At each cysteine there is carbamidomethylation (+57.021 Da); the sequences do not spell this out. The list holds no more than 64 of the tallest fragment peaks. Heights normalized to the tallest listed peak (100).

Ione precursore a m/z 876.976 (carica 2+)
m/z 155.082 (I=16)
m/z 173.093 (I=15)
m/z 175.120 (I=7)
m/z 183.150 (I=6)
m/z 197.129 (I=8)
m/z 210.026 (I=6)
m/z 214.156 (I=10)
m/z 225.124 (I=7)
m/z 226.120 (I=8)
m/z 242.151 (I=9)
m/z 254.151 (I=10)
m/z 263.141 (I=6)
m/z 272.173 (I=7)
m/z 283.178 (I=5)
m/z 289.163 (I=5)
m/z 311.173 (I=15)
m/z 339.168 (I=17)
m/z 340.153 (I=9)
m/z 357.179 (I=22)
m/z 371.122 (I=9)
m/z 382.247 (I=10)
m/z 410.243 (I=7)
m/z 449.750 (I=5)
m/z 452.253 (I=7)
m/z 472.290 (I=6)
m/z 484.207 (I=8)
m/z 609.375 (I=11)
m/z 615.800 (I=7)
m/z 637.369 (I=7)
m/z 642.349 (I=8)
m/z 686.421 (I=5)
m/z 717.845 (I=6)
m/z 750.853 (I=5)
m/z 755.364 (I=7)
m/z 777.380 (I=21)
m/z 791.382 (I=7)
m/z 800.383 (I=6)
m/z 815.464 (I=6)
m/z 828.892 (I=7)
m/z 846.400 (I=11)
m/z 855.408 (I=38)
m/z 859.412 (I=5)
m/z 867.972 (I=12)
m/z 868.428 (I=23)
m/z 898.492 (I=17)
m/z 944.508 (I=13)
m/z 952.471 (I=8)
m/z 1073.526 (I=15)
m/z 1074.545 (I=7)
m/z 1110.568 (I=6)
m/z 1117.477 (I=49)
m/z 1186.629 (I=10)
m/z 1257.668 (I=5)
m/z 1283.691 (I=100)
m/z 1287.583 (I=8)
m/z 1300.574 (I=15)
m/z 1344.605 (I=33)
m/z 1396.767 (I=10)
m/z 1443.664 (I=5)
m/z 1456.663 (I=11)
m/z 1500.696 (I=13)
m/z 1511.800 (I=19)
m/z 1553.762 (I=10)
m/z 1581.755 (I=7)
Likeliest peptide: QLDLPLEEETLSLPR (high)
Formula: C77H129N19O27
Monoisotopic mass: 1751.9305 Da
Intensity explained: 36%
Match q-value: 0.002
Species: Homo sapiens
Termini: one end was not made by the enzyme
Order taken from the database: Q1-L2, L6-E7, T10-L11, S12-L13
Fragment ions: 175.120 = y1, 214.156 = a2, 225.124 = b2-NH3, 242.151 = b2, 272.173 = y2, 339.168 = b3-H2O, 340.153 = b3-NH3, 357.179 = b3, 452.253 = b4-H2O, 472.290 = y4, 642.349 = y11^2+, 686.421 = y6, 815.464 = y7, 867.972 = precursor-H2O^2+, 944.508 = y8, 1186.629 = y10, 1283.691 = y11, 1396.767 = y12, 1511.800 = y13

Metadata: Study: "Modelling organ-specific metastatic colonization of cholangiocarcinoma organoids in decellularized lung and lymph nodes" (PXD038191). Origin (species): Homo sapiens. The sample: material: decellularized lung tissue. Digested with trypsin. How were the spectra acquired? On Orbitrap Fusion Lumos, using HCD.